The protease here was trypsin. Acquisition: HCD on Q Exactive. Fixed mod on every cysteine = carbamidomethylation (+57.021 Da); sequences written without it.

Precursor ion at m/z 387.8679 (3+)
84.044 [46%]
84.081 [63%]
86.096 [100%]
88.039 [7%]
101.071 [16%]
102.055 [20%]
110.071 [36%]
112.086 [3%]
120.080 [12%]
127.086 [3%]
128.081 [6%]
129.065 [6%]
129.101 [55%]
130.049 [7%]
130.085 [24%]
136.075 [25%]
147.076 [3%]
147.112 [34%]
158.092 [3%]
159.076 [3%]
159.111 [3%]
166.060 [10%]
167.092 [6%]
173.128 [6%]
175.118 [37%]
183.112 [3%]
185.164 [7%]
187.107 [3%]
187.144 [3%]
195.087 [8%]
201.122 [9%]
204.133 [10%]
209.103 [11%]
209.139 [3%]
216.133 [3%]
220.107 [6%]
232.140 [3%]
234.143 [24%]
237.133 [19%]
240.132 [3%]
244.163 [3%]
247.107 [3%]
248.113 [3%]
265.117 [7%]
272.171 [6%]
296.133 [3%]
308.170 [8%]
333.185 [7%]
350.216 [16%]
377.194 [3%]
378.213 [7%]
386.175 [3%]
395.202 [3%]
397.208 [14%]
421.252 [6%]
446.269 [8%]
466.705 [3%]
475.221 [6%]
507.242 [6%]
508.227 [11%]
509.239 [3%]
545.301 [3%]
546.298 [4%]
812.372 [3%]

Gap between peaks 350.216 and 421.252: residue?
A residue mass of 71.037, that of alanine (A), matches the observed gap of 71.036.

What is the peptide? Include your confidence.
LVHASEQYSK, confident, 99%

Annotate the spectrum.
86.096 (imm. L/I); 84.081 (imm. K-NH3); 129.101 (y(1)-H2O); 84.044 (imm. E-H2O); 110.071 (imm. H); 147.112 (y(1)); 136.075 (imm. Y); 130.085 (y(1)-NH3); 234.143 (y(2)); 102.055 (imm. E); 101.071 (imm. Q); 350.216 (b(3)); 397.208 (y(3)); 308.170 (int(VHA)); 185.164 (a(2)); 421.252 (b(4)); 475.221 (y(8)++); 466.705 (y(8)-NH3++); 812.372 (y(7)); 296.133 (int(HAS)); 216.133 (y(2)-H2O); 395.202 (int(VHAS))

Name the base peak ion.
m/z 86.096 is imm. L/I: the immonium ion of leucine or isoleucine.

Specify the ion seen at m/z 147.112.
The peak at m/z 147.112 is assigned to y(1), which represents the last residue (K), charge 1+.

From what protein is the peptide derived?
Catenin delta-2 (Ctnnd2, O35927), residues 362 to 371.